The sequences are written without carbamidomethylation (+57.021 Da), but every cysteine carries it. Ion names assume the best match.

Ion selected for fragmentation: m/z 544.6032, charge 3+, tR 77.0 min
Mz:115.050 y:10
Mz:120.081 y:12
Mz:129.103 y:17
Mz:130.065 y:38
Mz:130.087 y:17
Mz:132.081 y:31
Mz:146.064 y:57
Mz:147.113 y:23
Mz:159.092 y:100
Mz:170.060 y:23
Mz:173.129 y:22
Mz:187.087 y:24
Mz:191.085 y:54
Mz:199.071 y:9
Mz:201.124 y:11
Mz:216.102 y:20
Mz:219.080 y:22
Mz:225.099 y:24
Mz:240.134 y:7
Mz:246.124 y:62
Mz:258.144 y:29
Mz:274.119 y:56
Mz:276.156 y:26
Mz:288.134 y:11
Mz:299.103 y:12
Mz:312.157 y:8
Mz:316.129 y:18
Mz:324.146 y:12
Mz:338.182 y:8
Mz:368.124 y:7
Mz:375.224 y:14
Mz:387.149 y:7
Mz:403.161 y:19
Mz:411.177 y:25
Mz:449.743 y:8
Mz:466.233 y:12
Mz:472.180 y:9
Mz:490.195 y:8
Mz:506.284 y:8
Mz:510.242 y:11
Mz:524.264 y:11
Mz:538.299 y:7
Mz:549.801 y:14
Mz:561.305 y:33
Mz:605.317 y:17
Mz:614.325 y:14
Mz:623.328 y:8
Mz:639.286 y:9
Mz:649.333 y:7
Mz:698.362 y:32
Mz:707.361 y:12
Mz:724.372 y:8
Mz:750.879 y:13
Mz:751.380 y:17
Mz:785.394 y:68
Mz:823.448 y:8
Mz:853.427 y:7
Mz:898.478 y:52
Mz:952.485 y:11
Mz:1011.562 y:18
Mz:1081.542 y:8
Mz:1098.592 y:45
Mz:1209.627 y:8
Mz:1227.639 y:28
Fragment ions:
147.113 → y1 +K
276.156 → y2 +E
375.224 → y3 +V
561.305 → y4 +W
698.362 → y5 +H
785.394 → y6 +S
898.478 → y7 +L
449.743 → y7 2+
1011.562 → y8 +L
506.284 → y8 2+
1098.592 → y9 +S
549.801 → y9 2+
1227.639 → y10 +E
614.325 → y10 2+
707.361 → y11 2+ +W
750.879 → y12 2+ +S
219.080 → b2 +MS
129.103 → y1-H2O
130.087 → y1-NH3
258.144 → y2-H2O
1209.627 → y10-H2O
605.317 → y10-H2O 2+
387.149 → b3-H2O
191.085 → a2
173.129 → internal SL-CO
201.124 → internal SL
225.099 → internal SH
246.124 → internal SW-CO
274.119 → internal SW
288.134 → internal WE-CO
316.129 → internal WE
324.146 → internal HW
338.182 → internal LSH
403.161 → internal SWE
411.177 → internal SHW
490.195 → internal SWES
510.242 → internal SHWV
524.264 → internal LSHW
159.092 → imm(W)
751.380 → y12 2+ isotope
Proposed sequence: MSWESLLSHWVEK
Assignment confidence: very high
PTMs: none; Elemental formula: C75H110N18O21S; Monoisotopic mass: 1630.7814 Da; Mass error: +3.9 ppm; Intensity explained: 74%; Bonds covered: 12 of 12; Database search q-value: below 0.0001; Measured neutral mass: 1630.788 Da

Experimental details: Peptides were generated by digestion with trypsin. Peptides were fragmented with HCD.